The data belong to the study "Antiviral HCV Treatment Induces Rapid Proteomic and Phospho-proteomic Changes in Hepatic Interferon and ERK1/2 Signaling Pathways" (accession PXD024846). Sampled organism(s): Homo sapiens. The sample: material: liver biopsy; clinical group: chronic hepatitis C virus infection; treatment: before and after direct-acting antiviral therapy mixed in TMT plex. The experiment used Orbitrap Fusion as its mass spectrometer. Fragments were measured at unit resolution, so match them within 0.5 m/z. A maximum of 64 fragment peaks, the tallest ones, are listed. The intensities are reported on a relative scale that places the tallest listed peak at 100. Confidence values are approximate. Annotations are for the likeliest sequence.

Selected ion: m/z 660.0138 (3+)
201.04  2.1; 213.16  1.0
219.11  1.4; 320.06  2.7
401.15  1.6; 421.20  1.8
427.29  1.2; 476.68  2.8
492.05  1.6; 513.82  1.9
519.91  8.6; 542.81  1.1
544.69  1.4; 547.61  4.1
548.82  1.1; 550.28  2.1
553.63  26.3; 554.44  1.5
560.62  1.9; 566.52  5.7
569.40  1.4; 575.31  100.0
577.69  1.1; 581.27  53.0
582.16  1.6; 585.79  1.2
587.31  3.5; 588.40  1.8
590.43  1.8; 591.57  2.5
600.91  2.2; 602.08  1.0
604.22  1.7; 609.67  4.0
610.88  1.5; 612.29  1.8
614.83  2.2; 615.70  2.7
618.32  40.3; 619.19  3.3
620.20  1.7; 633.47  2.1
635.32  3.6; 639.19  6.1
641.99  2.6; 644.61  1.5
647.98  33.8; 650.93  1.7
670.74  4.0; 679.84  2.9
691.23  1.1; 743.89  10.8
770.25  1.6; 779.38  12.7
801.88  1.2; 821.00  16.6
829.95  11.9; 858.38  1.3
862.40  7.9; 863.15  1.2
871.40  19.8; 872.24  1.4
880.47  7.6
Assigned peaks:
  201.04 y2-18
  320.06 y3
  550.28 b5^2
  587.31 b1
  600.91 b6^2
  635.32 b7-18^2
  679.84 b8^2
  743.89 b9^2
  779.38 b10^2
  821.00 b11-18^2
  829.95 b11^2
  862.40 y9-17
  871.40 b12-18^2
  880.47 b12^2
Match: [+229.1629]-K[+229.1629]S[+79.9663]VVFTSAQATTEA
Match confidence: 85%
Alternatives: [+229.1629]-K[+229.1629]SVVFTS[+79.9663]AQATTEA (prob. 5%)
The doubt is over which residue is modified.
Mods: a TMT 6/10/11-plex tag on the N-terminus, a TMT 6/10/11-plex tag on K1 and phosphorylation on S2; Calculated monoisotopic mass: 1977.0226 Da; Error: -1.5 ppm; Protein: Carbonic anhydrase 14 (CA14, Q9ULX7); Species: Homo sapiens; Order taken from the database: S2-F5, S7-A8, E13-A14